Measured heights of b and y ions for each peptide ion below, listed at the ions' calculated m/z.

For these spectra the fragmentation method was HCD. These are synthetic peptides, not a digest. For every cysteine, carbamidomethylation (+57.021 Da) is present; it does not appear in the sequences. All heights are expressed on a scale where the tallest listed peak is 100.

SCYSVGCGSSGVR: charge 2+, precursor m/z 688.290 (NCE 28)
175.12 21 y1
248.07 100 b2
411.13 36 b3
498.17 20 b4
562.29 25 y6
564.76 10 y11^2
654.26 39 b6
779.35 52 y8
965.45 27 y10
1128.51 47 y11

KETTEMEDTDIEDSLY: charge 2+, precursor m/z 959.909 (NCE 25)
182.08 15 y1
258.14 4 b2
295.17 43 y2
359.19 7 b3
382.20 6 y3
460.24 7 b4
497.22 7 y4
589.28 24 b5
590.74 25 b10^2
626.27 12 y5
647.28 23 b11^2
711.80 27 b12^2
720.32 23 b6
769.31 37 b13^2
812.83 100 b14^2
849.37 29 b7
869.37 17 b15^2
964.39 17 b8
1065.44 19 b9
1070.45 3 y9
1180.47 36 b10
1293.55 46 b11
1422.59 9 b12

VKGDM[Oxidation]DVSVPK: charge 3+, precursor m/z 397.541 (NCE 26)
147.11 6 y1
200.61 1 b4^2
215.64 1 y4^2
228.17 5 b2
244.17 100 y2
265.17 2 y5^2
274.13 3 b5^2
331.64 21 b6^2
343.23 7 y3
381.18 2 b7^2
396.20 1 y7^2
400.22 5 b4
424.69 1 b8^2
430.27 63 y4
482.23 1 y9^2
529.33 8 y5
546.27 15 y10^2
547.25 6 b5
644.36 6 y6
662.28 51 b6
761.35 2 b7
791.40 1 y7
848.38 5 b8
947.45 1 b9

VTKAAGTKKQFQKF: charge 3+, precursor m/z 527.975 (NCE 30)
166.09 7 y1
201.12 11 b2
294.18 10 y2
400.26 5 b4
413.23 5 y6^2
528.31 100 b6
591.84 17 y10^2
627.35 42 y11^2
644.87 4 b12^2
691.40 47 y12^2
697.37 6 y5
741.92 28 y13^2

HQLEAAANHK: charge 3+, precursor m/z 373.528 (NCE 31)
147.11 18 y1
266.12 100 b2
270.65 14 y5^2
284.17 37 y2
379.21 87 b3
398.21 16 y3
469.25 78 y4
508.25 79 b4
540.29 52 y5
579.29 17 b5
611.33 34 y6
650.33 11 b6

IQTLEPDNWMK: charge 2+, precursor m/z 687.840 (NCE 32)
147.11 21 y1
242.15 73 b2
278.15 6 y2
343.20 27 b3
464.23 11 y3
578.28 20 y4
693.30 5 y5
790.36 100 y6
919.40 22 y7
1032.48 18 y8
1133.53 59 y9

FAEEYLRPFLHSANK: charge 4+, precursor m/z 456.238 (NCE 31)
131.08 2 y2^2
147.11 18 y1
219.11 33 b2
261.16 25 y2
278.65 25 y5^2
332.19 16 y3
335.19 2 y6^2
348.16 2 b3
419.22 53 y4
449.25 9 y11^3
457.25 6 y8^2
492.26 7 y12^3
535.30 21 y9^2
556.28 34 y5
558.96 7 y14^3
591.84 37 y10^2
669.37 7 y6
673.37 74 y11^2
737.89 100 y12^2
802.41 29 y13^2
816.44 3 y7
909.45 1 b7
913.49 12 y8
1006.50 3 b8
1153.57 2 b9

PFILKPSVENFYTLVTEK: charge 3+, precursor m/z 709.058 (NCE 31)
147.11 27 y1
245.13 100 b2
276.16 9 y2
348.73 2 b6^2
358.21 47 b3
377.20 42 y3
392.24 2 b7^2
441.78 3 b8^2
471.30 16 b4
476.27 20 y4
506.30 12 b9^2
563.32 12 b10^2
589.36 17 y5
599.39 8 b5
622.31 3 y10^2
636.85 8 b11^2
690.40 45 y6
715.36 3 y12^2
763.89 20 y13^2
768.91 3 b13^2
827.94 17 y14^2
853.47 47 y7
882.54 6 b8
884.48 12 y15^2
941.02 14 y16^2
1000.53 18 y8
1011.59 10 b9
1014.56 12 y17^2
1114.58 12 y9
1125.63 8 b10
1243.62 7 y10
1272.70 5 b11
1526.77 20 y13

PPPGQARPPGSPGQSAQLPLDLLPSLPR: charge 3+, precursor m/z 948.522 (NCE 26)
175.12 3 y1
195.11 29 b2
272.17 12 y2
285.17 1 y5^2
349.19 3 b4
385.26 2 y3
472.29 2 y4
477.25 5 b5
478.26 2 b10^2
521.78 3 b11^2
548.28 3 b6
560.84 23 y10^2
569.34 60 y5
617.38 8 y11^2
662.84 7 b14^2
682.42 13 y6
704.38 12 b7
706.36 10 b15^2
741.88 15 b16^2
795.51 36 y7
805.91 38 b17^2
862.45 80 b18^2
901.51 7 y17^2
910.54 20 y8
967.52 3 b20^2
1023.62 6 y9
1025.03 13 b21^2
1042.54 5 b11
1070.59 6 y21^2
1081.57 2 b22^2
1120.67 100 y10
1138.11 5 b23^2
1139.60 4 b12
1184.16 2 y23^2
1233.76 13 y11
1276.70 2 y25^2
1325.23 25 y26^2
1361.82 6 y12
1373.75 3 y27^2
1432.85 2 y13
1482.74 1 b16
1519.88 2 y14
1723.89 2 b18

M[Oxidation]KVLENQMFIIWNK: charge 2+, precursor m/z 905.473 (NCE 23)
261.16 48 y2
276.14 57 b2
375.21 71 b3
447.24 80 y3
560.32 36 y4
1193.61 43 y9
1250.63 52 b10
1322.66 47 y10
1363.71 94 b11
1435.74 100 y11
1534.81 60 y12

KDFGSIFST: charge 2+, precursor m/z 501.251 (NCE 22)
120.07 51 y1
207.10 71 y2
354.17 15 y3
391.20 7 b3
398.21 5 b7^2
441.72 16 b8^2
448.22 3 b4
467.25 3 y4
535.25 6 b5
648.34 57 b6
795.40 100 b7
882.44 45 b8